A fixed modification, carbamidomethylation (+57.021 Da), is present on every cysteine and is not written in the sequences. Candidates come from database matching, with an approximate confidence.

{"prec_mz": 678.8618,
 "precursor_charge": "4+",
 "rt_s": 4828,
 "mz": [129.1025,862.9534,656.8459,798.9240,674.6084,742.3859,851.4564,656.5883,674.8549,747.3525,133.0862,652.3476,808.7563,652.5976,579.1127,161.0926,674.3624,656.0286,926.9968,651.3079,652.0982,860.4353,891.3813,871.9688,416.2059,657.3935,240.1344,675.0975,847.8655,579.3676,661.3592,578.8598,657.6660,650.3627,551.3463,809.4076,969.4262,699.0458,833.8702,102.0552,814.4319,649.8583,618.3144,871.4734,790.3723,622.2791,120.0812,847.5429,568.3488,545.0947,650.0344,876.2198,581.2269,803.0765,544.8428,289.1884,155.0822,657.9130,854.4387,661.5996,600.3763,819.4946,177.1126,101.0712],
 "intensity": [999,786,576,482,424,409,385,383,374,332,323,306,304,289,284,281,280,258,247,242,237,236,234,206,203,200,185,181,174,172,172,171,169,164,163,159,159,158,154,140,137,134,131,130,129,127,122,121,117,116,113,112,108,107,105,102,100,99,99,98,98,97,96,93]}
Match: EELDRAQERLATALQKLEEAEKAA
P(correct): 0.90
Elemental formula: C114H194N34O42 | Calculated monoisotopic mass: 2711.4090 Da | Mass error: +3.4 ppm | Intensity explained: 39% | Cleavages seen: 8 of 23 | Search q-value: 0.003 | Measured neutral mass: 2711.418 Da
Annotation: 101.0712 [imm Q]; 102.0552 [a1]; 161.0926 [y2]; 289.1884 [y3]; 618.3144 [y6]; 656.0286 [b17^3]; 674.3624 [p-H2O^4]; 674.6084 [p-NH3^4]; 674.8549 [p-NH3^4 isotope]; 699.0458 [b18^3]; 742.3859 [b13^2]; 747.3525 [y7]; 798.9240 [b14^2]; 808.7563 [b21^3]; 851.4564 [b22^3]; 854.4387 [b15-NH3^2]; 860.4353 [y8]; 862.9534 [b15^2]; 926.9968 [b16^2]

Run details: The biological source of the sample is Homo sapiens. Sample details: genotype: wild type. The peptides were analyzed without enzymatic digestion. Run on Orbitrap Exploris 480.